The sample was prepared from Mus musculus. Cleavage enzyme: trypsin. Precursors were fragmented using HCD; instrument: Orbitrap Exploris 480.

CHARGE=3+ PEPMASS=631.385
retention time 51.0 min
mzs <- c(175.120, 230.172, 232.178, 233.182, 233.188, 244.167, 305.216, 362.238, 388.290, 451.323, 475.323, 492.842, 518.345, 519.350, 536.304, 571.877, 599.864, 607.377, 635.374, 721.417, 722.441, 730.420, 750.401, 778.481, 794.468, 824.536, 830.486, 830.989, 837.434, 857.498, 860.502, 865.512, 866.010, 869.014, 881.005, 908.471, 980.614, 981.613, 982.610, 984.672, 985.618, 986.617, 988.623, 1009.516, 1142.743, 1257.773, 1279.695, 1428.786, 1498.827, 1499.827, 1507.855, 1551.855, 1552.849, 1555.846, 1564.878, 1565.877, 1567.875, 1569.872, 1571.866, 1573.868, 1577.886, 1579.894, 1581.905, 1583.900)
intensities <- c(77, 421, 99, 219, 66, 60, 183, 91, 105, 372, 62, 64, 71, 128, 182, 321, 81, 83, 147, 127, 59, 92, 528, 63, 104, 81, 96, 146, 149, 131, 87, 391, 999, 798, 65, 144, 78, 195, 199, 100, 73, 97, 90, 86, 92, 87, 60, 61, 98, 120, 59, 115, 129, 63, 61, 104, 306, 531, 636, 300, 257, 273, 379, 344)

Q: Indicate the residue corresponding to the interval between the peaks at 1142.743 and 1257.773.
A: gap=115.030; residue=aspartate (D); residue mass=115.027

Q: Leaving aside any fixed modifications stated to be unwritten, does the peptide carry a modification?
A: Yes, it bears a TMTpro tag on the N-terminus, a TMTpro tag on K9 and a TMTpro tag on K10.

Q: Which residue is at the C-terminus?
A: Lysine, symbol K.

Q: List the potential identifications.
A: [+304.2071]-GSSVDSATK[+304.2071]K[+304.2071]
Estimated probability: 0.99

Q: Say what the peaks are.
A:
whole tag: 305.22
b1: 362.24
y1: 451.32
y3++: 492.84
y4-H2O++: 519.35
b3: 536.30
y5++: 571.88
a4: 607.38
b4: 635.37
b9++: 721.42
y8++: 722.44
b5: 750.40
b6: 837.43
b7: 908.47
y3: 984.67
b8: 1009.52
y5: 1142.74
y6: 1257.77

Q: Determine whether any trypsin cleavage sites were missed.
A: After K9; 1 in total.

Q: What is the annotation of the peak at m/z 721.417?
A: The identity of the m/z 721.417 peak is b9++: the first 9 residues (GSSVDSATK), charge 2+.